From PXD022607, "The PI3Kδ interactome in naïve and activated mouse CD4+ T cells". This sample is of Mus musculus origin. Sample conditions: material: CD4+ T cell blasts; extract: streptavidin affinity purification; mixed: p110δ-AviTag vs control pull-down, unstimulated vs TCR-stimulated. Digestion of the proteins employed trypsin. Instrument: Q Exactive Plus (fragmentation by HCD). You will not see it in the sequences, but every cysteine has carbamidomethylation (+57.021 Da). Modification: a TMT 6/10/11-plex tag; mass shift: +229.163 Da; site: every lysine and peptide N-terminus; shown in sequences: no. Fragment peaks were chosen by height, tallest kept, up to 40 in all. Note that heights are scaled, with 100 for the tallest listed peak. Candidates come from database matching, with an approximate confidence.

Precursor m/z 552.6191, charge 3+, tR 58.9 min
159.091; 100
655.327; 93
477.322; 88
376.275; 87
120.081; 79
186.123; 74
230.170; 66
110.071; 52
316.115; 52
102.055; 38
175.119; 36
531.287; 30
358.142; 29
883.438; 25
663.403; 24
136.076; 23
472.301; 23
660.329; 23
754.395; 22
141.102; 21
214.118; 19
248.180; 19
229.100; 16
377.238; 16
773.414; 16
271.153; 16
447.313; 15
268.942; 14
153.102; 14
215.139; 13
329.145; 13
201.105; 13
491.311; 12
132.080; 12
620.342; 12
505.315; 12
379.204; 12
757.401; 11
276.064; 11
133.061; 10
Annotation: 175.119 (y1 +R), 531.287 (y4 +NLE), 660.329 (y5 +E), 773.414 (y6 +L), 377.238 (b1 +F), 655.327 (b3 +YD), 754.395 (b4 +V), 883.438 (b5 +E), 102.055 (Imm-E), 120.081 (Imm-F), 136.076 (Imm-Y), 230.170 (intact tag)
Peptide matches:
#1 FYDVELENLER	99%
Precursor mass error: -3.1 ppm; Bond coverage: 7 of 10; Source protein: Serine/threonine-protein kinase 10 (Stk10, O55098); Residues: 607-617; Measured neutral mass: 1654.835 Da; Residues the ladder does not order: Y2-D3, N8-E10